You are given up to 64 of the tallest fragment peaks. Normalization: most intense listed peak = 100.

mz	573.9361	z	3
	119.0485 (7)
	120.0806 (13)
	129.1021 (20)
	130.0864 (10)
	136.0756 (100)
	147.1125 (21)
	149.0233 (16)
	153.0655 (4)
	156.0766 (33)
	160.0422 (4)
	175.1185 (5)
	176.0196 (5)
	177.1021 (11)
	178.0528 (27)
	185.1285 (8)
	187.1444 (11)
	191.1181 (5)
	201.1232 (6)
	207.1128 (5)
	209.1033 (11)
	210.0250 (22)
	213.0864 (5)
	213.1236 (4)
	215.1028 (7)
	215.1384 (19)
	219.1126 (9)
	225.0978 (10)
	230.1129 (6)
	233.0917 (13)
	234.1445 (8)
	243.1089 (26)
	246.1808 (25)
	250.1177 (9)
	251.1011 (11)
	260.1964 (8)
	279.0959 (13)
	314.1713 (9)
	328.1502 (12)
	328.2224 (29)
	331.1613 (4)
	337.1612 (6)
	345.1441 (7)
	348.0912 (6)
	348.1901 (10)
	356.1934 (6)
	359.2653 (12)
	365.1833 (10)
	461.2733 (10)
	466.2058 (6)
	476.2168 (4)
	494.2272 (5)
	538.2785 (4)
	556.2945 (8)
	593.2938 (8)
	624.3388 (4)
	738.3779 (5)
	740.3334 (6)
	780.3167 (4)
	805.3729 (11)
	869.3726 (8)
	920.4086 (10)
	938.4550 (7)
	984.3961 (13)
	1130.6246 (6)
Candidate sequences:
- AHQESTQAENYLNSK	0.99
Modifications: none
Elemental formula: C71H110N22O28
Theoretical neutral mass: 1718.7860 Da
Protein: Intraflagellar transport protein 43 homolog (Ift43, Q9DA69)
Position in protein: 26-40
Measured neutral mass: 1718.786 Da
Order not shown by the fragments: A1-H2, S5-Q7, A8-E9
Annotation: {"136.0756": "imm Y", "147.1125": "y1", "129.1021": "y1-18", "209.1033": "b2", "461.2733": "y4", "348.1901": "y3", "130.0864": "y1-17", "234.1445": "y2", "938.4550": "y8", "337.1612": "b3", "466.2058": "b4", "738.3779": "y6", "624.3388": "y5", "331.1613": "y3-17"}

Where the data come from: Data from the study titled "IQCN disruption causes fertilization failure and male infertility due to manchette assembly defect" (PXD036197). The biological source of the sample is Mus musculus. Experimental condition: strain: C57BL/6J; material: testis; time: 8 weeks of age; extract: calmodulin immunoprecipitation eluate. Enzymatic digestion was performed using trypsin. Mass spectrometer used: Q Exactive HF. Fragment peaks have been charge-reduced to 1+ wherever their charge could be determined.